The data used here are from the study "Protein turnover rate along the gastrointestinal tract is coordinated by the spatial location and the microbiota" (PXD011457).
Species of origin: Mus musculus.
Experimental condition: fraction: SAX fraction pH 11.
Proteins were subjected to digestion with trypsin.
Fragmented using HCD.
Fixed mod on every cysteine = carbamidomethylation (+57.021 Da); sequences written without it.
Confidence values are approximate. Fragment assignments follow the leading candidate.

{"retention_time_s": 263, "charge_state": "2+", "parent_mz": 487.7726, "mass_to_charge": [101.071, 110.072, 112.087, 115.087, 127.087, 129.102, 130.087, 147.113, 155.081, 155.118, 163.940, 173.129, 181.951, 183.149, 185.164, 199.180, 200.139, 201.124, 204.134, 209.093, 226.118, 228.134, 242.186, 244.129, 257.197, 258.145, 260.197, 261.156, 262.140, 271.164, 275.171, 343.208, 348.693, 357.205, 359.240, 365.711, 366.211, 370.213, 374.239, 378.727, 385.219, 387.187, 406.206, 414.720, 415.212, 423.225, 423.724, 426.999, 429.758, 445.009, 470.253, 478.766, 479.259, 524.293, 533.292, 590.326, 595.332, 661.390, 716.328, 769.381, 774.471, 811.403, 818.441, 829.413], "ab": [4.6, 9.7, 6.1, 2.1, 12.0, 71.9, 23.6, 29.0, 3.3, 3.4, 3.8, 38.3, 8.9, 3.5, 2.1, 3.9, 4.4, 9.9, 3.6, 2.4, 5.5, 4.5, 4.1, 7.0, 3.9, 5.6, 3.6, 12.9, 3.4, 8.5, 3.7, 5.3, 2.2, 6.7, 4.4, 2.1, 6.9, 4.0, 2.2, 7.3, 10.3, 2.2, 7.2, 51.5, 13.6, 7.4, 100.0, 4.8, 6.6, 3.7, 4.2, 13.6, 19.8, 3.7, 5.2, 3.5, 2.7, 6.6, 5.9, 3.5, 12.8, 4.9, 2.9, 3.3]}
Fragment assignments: 147.113 -> y1; 262.140 -> y2; 590.326 -> y5; 818.441 -> y7; 385.219 -> b3; 271.164 -> b4(2+); 357.205 -> b6(2+); 414.720 -> b7(2+); 129.102 -> y1-H2O; 130.087 -> y1-NH3; 244.129 -> y2-H2O; 524.293 -> b4-NH3; 595.332 -> b5-NH3; 348.693 -> b6-NH3(2+); 811.403 -> b7-NH3; 406.206 -> b7-NH3(2+); 478.766 -> parent-H2O(2+); 479.259 -> parent-NH3(2+); 112.087 -> imm(R-NH3)
Candidate: RLDRATDK
Probability: 99%
Theoretical neutral mass: 973.5305 Da; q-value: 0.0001; Organism: Mus musculus; Precursor neutral mass: 973.531 Da